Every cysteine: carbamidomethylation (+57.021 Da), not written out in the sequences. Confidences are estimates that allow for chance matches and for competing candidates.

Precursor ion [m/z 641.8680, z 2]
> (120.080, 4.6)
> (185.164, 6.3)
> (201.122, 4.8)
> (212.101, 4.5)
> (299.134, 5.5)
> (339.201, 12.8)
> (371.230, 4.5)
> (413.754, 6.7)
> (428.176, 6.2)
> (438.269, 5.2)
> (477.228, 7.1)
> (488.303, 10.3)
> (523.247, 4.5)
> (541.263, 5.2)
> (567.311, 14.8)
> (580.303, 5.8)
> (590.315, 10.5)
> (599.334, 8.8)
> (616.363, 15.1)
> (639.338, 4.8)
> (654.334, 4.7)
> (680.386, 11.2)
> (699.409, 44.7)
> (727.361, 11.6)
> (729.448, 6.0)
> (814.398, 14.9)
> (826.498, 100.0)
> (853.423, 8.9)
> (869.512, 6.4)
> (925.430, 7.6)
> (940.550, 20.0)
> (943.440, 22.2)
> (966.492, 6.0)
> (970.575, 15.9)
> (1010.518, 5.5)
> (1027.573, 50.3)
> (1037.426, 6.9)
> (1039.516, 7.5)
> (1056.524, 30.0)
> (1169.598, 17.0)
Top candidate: AAISNPIQVELK - 99%
PTMs: none | Formula: C57H99N15O18 | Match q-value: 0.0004 | Stretches of unproven order: A1-I3, V9-K12
What each peak is:
internal-IS	201.122
internal-NP	212.101
internal-SNP	299.134
internal-PIQ	339.201
y3-H2O	371.230
y7^2	413.754
internal-PIQV	438.269
y4	488.303
internal-PIQVE	567.311
y5-NH3	599.334
y5	616.363
y6	729.448
y7	826.498
y8	940.550
y9	1027.573

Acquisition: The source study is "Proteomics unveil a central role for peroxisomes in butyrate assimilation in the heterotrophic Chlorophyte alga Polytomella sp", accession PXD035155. The sample was prepared from Polytomella sp. SAG 198.80. The sample: strain: SAG 198.80; material: cells; medium: HAP medium with acetate (1 gC/L); time: exponential growth phase. The sample was digested using trypsin. The data come from Q Exactive HF.